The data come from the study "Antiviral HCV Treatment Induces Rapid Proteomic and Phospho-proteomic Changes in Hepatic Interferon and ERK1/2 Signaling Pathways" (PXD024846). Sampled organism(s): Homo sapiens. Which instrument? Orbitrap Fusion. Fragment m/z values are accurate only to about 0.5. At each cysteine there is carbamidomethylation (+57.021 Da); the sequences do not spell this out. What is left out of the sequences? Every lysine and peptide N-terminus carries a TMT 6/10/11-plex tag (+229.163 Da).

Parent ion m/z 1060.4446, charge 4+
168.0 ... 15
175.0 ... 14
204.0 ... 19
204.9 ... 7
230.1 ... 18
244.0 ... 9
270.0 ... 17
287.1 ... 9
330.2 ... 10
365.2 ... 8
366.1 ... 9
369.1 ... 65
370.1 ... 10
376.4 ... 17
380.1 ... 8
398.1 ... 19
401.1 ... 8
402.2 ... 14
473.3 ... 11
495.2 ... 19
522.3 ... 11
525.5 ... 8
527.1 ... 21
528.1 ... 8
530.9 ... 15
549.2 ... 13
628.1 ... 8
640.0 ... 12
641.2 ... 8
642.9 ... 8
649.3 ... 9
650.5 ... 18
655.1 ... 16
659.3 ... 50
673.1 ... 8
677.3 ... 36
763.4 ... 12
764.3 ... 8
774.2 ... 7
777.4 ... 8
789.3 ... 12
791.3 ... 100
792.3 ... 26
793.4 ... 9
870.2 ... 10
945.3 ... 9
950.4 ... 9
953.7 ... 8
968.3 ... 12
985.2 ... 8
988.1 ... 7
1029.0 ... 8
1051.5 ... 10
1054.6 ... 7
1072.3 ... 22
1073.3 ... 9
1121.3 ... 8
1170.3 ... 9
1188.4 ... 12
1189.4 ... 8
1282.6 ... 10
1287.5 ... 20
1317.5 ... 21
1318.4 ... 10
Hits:
* GDFQNPGDQELLSSEENYYSTSYSQSDSQCGS(+79.97)PPR, probability 0.95
Mods: phosphorylation on S32; Mass error: -1.0 ppm; Bonds covered: 13 of 34; Source protein: Rho GTPase-activating protein 12 (ARHGAP12, Q8IWW6); Position in protein: 307-341; Organism: Homo sapiens; Measured neutral mass: 4237.749 Da; Order not fixed by the main ion series: P6-G7, L11-Q25, S26-D27, S28-S32
Identified fragments: 175.0 y1; 369.1 y3; 968.3 y8; 1170.3 y10; 287.1 b1; 402.2 b2; 549.2 b3; 677.3 b4; 791.3 b5; 945.3 b7; 530.9 b8++; 1188.4 b9; 1317.5 b10; 495.2 y5-H3PO4; 655.1 y6-H3PO4; 1072.3 y10-H3PO4; 1287.5 y12-H3PO4; 774.2 b5-NH3; 649.3 a4; 659.3 b4-H2O or b10++; 370.1 y3 13C; 792.3 b5 13C; 1073.3 y10-H3PO4 13C; 1189.4 b9 13C; 1318.4 b10 13C